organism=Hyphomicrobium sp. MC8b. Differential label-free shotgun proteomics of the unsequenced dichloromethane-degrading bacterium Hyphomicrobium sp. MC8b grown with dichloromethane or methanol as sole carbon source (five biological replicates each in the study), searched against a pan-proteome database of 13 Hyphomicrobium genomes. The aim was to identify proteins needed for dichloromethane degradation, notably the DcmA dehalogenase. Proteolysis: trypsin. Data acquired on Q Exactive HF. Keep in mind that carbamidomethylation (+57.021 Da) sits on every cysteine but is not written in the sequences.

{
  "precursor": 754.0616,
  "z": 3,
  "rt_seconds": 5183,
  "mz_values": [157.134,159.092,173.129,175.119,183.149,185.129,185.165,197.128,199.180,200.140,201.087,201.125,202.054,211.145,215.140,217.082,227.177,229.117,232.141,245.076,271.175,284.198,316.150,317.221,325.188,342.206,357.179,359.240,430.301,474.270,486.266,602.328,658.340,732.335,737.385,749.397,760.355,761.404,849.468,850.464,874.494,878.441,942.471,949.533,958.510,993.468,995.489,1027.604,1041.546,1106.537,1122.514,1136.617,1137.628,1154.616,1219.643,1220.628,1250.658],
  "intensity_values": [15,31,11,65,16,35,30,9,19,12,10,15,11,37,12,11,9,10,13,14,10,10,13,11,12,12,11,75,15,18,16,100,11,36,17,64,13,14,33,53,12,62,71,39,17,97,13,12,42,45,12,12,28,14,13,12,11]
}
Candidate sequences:
* SKGNVMDPLVLIDEFGADALR (prob. 99%)
PTMs: none | Elemental formula: C99H162N26O32S | Calculated mass: 2259.1569 Da | Precursor error: +2.7 ppm | Intensity explained: 65% | Order not shown by the fragments: S1-V5, M6-D7, P8-L9, G16-A17, A19-L20
Labelled peaks: {"602.328": "y6", "993.468": "y9", "359.240": "y3", "942.471": "b9", "175.119": "y1", "749.397": "y7", "878.441": "y8", "1106.537": "y10", "1041.546": "b10", "211.145": "internal-PL", "732.335": "b7", "185.129": "internal-AL", "199.180": "internal-LI-CO", "474.270": "y4", "183.149": "internal-PL-CO", "486.266": "b5", "157.134": "internal-AL-CO", "201.125": "internal-ID-CO", "1154.616": "b11", "245.076": "internal-DE", "1219.643": "y11", "1136.617": "b11-H2O", "342.206": "internal-LID", "217.082": "internal-DE-CO", "229.117": "internal-ID", "271.175": "y2-NH3", "227.177": "internal-LI"}